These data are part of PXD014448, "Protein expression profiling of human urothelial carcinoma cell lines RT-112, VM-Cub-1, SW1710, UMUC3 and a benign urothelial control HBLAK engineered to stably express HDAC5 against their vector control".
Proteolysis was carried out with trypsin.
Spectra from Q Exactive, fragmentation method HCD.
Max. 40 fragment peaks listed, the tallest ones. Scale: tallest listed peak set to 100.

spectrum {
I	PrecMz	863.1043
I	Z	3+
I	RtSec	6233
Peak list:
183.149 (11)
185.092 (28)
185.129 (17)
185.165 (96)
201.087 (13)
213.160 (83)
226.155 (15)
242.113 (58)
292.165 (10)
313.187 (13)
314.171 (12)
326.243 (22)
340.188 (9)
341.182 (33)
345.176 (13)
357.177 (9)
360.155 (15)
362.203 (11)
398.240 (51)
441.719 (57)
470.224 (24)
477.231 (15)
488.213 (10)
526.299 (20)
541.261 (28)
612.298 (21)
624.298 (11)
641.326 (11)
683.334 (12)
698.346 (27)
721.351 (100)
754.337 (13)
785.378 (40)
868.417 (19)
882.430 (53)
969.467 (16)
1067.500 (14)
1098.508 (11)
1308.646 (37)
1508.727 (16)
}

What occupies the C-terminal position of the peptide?
It is lysine (K).

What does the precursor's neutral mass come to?
By the relation M = (m/z − 1.00728) × 3, M is 2586.291 Da.

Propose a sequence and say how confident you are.
#1 VILAEFDYKAEPLETFPFDQSK: 0.99

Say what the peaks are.
* 185.129 = int LA
* 185.165 = a2
* 201.087 = int AE
* 213.160 = b2
* 292.165 = int YK
* 314.171 = int LAE
* 326.243 = b3
* 340.188 = int EPL
* 345.176 = y3-17
* 360.155 = int PFD
* 362.203 = y3
* 477.231 = y4
* 488.213 = int PFDQ
* 624.298 = y5
* 721.351 = y6
* 868.417 = y7
* 969.467 = y8
* 1098.508 = y9
* 1308.646 = y11
* 1508.727 = y13